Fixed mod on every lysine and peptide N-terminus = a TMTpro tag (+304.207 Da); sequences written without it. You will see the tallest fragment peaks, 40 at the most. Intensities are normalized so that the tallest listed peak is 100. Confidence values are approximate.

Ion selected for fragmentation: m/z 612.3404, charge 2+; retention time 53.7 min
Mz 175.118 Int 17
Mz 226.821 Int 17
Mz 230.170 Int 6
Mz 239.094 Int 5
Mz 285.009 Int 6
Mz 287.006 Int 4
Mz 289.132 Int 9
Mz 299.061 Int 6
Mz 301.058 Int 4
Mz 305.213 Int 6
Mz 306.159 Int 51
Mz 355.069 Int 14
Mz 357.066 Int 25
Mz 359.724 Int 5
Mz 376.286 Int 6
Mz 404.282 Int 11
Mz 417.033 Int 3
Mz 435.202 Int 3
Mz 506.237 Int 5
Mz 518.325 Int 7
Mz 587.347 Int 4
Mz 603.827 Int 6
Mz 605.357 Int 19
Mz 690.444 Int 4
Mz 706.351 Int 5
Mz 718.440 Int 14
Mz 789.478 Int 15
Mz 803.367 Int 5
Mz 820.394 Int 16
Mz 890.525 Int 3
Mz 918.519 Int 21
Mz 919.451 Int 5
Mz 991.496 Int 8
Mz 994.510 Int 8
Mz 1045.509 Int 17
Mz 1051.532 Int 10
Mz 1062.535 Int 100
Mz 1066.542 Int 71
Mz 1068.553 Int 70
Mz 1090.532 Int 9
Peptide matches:
1) VNSIAEMR, probability 0.99
Chemical formula: C45[13C]7H91N13[15N]2O16S
Matched intensity: 37%
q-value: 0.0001
Order taken from the database: none
Peak identities: 306.159: y2, 918.519: b6, 605.357: b3, 175.118: y1, 820.394: y7, 789.478: b5, 718.440: b4, 404.282: b1, 289.132: y2-NH3, 518.325: b2, 603.827: prec-NH3^2+, 305.213: intact tag, 376.286: a1, 706.351: y6, 803.367: y7-NH3, 506.237: y4, 587.347: b3-H2O, 690.444: a4, 435.202: y3, 890.525: a6

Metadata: Digestion protease: trypsin. Instrument for these spectra: Orbitrap Fusion Lumos.